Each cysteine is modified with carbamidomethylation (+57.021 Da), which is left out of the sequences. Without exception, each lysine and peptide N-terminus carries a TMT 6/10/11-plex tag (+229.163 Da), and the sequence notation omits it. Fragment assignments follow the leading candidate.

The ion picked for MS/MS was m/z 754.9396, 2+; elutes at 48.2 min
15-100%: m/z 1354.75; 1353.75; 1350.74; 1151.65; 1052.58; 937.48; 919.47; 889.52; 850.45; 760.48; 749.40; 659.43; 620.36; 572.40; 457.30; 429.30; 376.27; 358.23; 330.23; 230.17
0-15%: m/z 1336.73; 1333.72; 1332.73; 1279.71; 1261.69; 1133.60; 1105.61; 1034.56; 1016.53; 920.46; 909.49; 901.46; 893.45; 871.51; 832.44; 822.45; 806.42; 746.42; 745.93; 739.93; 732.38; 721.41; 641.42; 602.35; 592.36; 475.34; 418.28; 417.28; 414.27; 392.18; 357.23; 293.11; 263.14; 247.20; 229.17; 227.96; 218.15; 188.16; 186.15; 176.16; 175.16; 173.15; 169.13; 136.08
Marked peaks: [(376.27, "y1 +K"), (475.34, "y2 +V"), (572.40, "y3 +P"), (659.43, "y4 +S"), (760.48, "y5 +T"), (889.52, "y6 +E"), (1052.58, "y7 +Y"), (1151.65, "y8 +V"), (358.23, "b1 +Q"), (457.30, "b2 +V"), (620.36, "b3 +Y"), (749.40, "b4 +E"), (850.45, "b5 +T"), (937.48, "b6 +S"), (1133.60, "b8 +PV"), (641.42, "y4-H2O"), (871.51, "y6-H2O"), (602.35, "b3-H2O"), (732.38, "b4-NH3"), (832.44, "b5-H2O"), (919.47, "b6-H2O"), (920.46, "b6-NH3"), (1016.53, "b7-H2O"), (330.23, "a1"), (429.30, "a2"), (592.36, "a3"), (721.41, "a4"), (822.45, "a5"), (909.49, "a6"), (1105.61, "a8"), (745.93, "parent-H2O^2"), (746.42, "parent-NH3^2"), (263.14, "internal VY"), (293.11, "internal YE"), (392.18, "internal VYE"), (136.08, "immonium Y"), (230.17, "tag ion")]
Plausible peptides:
* QVYETSPVK (99%)
Formula: C63[13C]8H115N13[15N]2O20
Cleavages seen: 8 of 8
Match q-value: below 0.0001
Species: Drosophila melanogaster
Observed mass: 1507.865 Da
Residues the ladder does not order: none

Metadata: The sample analysed here came from Drosophila melanogaster. Conditions of this sample: material: embryos; time: 18-24 h after egg laying; extract: anti-HA immunoprecipitation; mixed conditions: BRWD3-HA IP and Oregon-R control IP, 3 replicates each. Peptides were generated by digestion with trypsin. Spectra were acquired by HCD fragmentation; the instrument was Orbitrap Fusion.